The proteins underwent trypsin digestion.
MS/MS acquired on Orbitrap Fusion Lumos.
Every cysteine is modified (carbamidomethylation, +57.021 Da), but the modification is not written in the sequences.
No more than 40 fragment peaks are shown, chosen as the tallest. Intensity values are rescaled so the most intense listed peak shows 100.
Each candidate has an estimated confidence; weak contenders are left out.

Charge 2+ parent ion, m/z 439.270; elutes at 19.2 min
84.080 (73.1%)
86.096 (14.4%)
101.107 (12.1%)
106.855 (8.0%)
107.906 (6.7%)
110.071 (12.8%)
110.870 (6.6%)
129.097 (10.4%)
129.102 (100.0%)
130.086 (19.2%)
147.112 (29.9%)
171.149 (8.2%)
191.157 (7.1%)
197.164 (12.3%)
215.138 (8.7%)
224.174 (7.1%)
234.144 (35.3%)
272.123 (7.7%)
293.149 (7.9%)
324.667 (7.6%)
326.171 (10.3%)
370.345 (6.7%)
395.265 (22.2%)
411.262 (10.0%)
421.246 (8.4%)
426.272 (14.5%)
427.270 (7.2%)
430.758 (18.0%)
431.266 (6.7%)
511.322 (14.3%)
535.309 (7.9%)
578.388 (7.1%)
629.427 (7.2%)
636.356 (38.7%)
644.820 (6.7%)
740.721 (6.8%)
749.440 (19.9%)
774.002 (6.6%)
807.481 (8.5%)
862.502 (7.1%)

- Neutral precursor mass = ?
  Multiplying (m/z − 1.00728) by 2 gives a neutral mass of 876.525 Da.

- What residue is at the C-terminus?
  K, lysine.

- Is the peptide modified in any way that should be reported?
  No, none.

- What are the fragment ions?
  imm. K-NH3 84.080
imm. L/I 86.096
a1 101.107
y1-H2O 129.102
y1-NH3 130.086
y1 147.112
b2-H2O 224.174
y2 234.144
precursor-NH3++ 430.758
y5 535.309
y6 636.356
y7 749.440

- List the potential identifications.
  KLTSTISK (high)

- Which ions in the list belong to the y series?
  y1, y2, y5, y6 and y7.

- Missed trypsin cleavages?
  1 in total, after K1.

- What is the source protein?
  Protein RecA (recA, A0A1P8JJU7), residues 184 to 191.